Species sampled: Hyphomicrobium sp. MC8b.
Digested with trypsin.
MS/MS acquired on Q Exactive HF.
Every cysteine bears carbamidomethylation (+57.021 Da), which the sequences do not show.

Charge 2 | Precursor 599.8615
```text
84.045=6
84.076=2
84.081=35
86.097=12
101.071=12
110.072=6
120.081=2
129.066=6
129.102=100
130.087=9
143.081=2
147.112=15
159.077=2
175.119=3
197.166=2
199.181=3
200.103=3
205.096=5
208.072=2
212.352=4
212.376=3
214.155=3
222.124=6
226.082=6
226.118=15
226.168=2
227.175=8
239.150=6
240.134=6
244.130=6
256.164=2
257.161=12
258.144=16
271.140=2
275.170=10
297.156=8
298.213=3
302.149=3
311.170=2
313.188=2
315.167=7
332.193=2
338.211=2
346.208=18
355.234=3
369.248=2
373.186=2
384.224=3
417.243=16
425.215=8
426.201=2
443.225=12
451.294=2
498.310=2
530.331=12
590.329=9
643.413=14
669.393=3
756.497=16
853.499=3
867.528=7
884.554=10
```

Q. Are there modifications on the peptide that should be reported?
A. No, none.

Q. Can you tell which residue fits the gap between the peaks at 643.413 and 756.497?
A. Taking the difference yields 113.084, in agreement with leucine or isoleucine (L/I), residue mass 113.084.

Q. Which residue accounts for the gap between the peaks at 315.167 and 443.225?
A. Peak-to-peak difference 128.058; matches glutamine (Q), residue mass 128.059.

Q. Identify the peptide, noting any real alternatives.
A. ADKQILLAAQK [very high]

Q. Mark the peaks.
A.
| m/z | ion |
|---|---|
| 84.045 | imm(Q-NH3) |
| 84.081 | imm(K-NH3) |
| 86.097 | imm(L/I) |
| 101.071 | imm(Q) |
| 129.102 | y1-H2O |
| 130.087 | y1-NH3 |
| 147.112 | y1 |
| 159.077 | a2 |
| 256.164 | int(LAA) |
| 257.161 | y2-H2O |
| 258.144 | y2-NH3 |
| 271.140 | int(AAQ) |
| 275.170 | y2 |
| 297.156 | b3-H2O |
| 298.213 | int(LLA) |
| 315.167 | b3 |
| 346.208 | y3 |
| 355.234 | int(QIL) |
| 369.248 | int(LLAA) |
| 384.224 | int(LAAQ) |
| 417.243 | y4 |
| 425.215 | b4-H2O |
| 426.201 | b4-NH3 |
| 443.225 | b4 |
| 498.310 | y9-NH3^2 |
| 530.331 | y5 |
| 643.413 | y6 |
| 669.393 | b6 |
| 756.497 | y7 |
| 867.528 | y8-NH3 |
| 884.554 | y8 |

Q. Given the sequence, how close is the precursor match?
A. Error +0.3 ppm vs. calculated m/z 599.8613.

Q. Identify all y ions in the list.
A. y1, y2, y3, y4, y5, y6, y7 and y8.

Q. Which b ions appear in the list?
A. b3, b4 and b6.

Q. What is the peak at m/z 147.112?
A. At m/z 147.112 the ion is y1, which denotes the last residue (K), charge 1+.